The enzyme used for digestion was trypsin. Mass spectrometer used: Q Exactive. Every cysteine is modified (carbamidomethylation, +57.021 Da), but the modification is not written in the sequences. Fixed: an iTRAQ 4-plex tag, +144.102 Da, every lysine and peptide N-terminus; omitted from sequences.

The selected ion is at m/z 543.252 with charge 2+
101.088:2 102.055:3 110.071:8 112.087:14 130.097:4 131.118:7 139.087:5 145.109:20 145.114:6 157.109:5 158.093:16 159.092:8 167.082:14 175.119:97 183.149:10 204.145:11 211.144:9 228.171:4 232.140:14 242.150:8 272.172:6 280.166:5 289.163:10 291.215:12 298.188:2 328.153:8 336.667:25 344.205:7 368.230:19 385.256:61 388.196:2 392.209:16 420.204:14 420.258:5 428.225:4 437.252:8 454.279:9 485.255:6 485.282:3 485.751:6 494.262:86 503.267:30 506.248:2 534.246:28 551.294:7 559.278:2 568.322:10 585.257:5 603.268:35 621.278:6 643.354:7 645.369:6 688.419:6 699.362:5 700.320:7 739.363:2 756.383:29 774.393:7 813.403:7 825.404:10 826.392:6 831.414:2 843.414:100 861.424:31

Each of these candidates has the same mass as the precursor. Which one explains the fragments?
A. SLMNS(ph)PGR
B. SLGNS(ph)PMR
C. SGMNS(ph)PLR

SGMNS(ph)PLR, option C. The b and y ion matches total 2 for A, 2 for B and 6 for C.

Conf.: high
Fragment matches: y1 at 175.12, prec-H3PO4++ at 494.26, y3 at 385.26, b5-H3PO4 at 603.27, y7-H3PO4 at 756.38, b4 at 534.25, cleaved tag at 145.11, y3-NH3 at 368.23, y1-NH3 at 158.09, a3 at 392.21, b3 at 420.20, b1 at 232.14, imm. R-NH3 at 112.09, a1 at 204.15, int(PL-CO) at 183.15, y5-H3PO4 at 568.32, b2 at 289.16, y4-H3PO4 at 454.28, int(PL) at 211.14, b7-H3PO4 at 813.40, b6-H3PO4 at 700.32, y1-H2O at 157.11, y6-H3PO4 at 699.36, a4 at 506.25